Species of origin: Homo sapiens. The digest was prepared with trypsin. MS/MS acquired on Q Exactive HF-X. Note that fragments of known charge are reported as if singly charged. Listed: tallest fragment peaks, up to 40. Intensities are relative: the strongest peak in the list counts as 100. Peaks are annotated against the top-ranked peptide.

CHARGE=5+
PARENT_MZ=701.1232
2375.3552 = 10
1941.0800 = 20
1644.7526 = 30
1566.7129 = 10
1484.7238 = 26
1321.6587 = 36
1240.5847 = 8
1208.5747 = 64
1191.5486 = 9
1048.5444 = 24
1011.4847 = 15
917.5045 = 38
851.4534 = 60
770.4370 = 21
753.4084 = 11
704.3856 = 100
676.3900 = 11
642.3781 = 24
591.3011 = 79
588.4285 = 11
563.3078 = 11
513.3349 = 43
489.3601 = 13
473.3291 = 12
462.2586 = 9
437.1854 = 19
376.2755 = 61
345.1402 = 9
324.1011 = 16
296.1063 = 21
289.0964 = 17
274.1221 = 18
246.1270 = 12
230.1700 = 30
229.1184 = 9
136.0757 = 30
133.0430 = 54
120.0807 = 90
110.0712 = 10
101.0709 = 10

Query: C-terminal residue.
The residue is lysine (K).

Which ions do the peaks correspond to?
101.07 → imm. Q
110.07 → imm. H
120.08 → imm. F
133.04 → imm. C(cam)
136.08 → imm. Y
230.17 → whole tag
246.13 → int. C[Carbamidomethyl]I-CO
274.12 → int. C[Carbamidomethyl]I
289.10 → int. C[Carbamidomethyl]Q
296.11 → int. C[Carbamidomethyl]Y-CO
324.10 → int. C[Carbamidomethyl]Y
345.14 → int. QTD
376.28 → y1+
437.19 → int. IC[Carbamidomethyl]Y
462.26 → b2+
513.33 → y2+
563.31 → a3+
591.30 → b3+
642.38 → y3+
676.39 → a4+
704.39 → b4+
753.41 → y4-NH3+
770.44 → y4+
851.45 → b5+
917.50 → y5+
1011.48 → b6+
1048.54 → y6+
1191.55 → y7-NH3+
1208.57 → y7+
1240.58 → b8+
1321.66 → y8+
1484.72 → y9+
1566.71 → b11-H2O+
1644.75 → y10+

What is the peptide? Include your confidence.
[TMT6plex]-TMELFC[Carbamidomethyl]QTDQTC[Carbamidomethyl]IC[Carbamidomethyl]YLC[Carbamidomethyl]MFQEHK[TMT6plex] [99%]

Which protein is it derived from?
Tripartite motif-containing protein 29 (TRIM29, Q14134), residues 231 to 253.

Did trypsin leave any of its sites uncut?
No missed cleavages.

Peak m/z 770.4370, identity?
m/z 770.4370 corresponds to y4+, i.e. the last 4 residues (QEHK), charge 1+.